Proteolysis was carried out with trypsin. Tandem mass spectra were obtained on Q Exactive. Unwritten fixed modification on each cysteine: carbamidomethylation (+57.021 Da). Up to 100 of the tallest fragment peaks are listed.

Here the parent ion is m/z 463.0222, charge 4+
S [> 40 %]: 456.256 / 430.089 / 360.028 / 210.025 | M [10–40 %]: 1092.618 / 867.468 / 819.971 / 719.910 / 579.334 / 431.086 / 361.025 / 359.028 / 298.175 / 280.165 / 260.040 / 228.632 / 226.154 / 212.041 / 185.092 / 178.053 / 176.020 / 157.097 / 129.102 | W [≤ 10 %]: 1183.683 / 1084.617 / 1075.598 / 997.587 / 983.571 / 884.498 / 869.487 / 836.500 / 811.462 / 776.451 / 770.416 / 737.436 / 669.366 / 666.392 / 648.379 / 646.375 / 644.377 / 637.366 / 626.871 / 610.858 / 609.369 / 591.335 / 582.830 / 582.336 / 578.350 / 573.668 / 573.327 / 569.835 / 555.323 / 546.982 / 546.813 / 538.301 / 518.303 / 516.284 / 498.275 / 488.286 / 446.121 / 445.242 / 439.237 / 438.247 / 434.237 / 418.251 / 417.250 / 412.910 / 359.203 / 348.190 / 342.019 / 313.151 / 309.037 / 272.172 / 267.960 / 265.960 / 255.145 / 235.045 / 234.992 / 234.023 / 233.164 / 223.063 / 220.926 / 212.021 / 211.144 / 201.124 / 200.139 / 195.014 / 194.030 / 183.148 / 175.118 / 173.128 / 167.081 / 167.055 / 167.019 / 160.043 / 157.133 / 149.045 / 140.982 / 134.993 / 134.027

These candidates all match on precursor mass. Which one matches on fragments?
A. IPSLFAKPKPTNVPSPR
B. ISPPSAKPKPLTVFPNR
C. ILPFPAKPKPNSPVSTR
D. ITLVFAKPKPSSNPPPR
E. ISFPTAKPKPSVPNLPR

It is A, IPSLFAKPKPTNVPSPR. For the b and y ions, the match counts are 21 for A, 6 for B, 3 for C, 3 for D and 6 for E.

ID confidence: almost certain, 99%
Identified fragments:
y(1) 175.118
y(2) 272.172
y(3) 359.203
y(4) 456.256
y(4)^2 228.632
y(5) 555.323
y(6) 669.366
y(7) 770.416
y(8) 867.468
y(8)^2 434.237
y(10) 1092.618
y(10)^2 546.813
y(11)^2 610.858
y(12)^2 646.375
y(13)^2 719.910
y(14)^2 776.451
y(15)^2 819.971
y(15)^3 546.982
y(16)^3 579.334
b(2) 211.144
b(3) 298.175
y(2)-17 255.145
y(4)-18 438.247
y(5)-17 538.301
y(10)-17 1075.598
y(12)-18^2 637.366
y(15)-17^2 811.462
b(3)-18 280.165
b(8)-18 836.500
a(2) 183.148
int PS-28 157.097
int PS-18 167.081
int SL-28 173.128
int PS 185.092
int AK 200.139
int SL 201.124
int KP 226.154
int PTN 313.151
int SLF 348.190
int PSLF 445.242
int PSLFA 516.284
int PSLFAK 644.377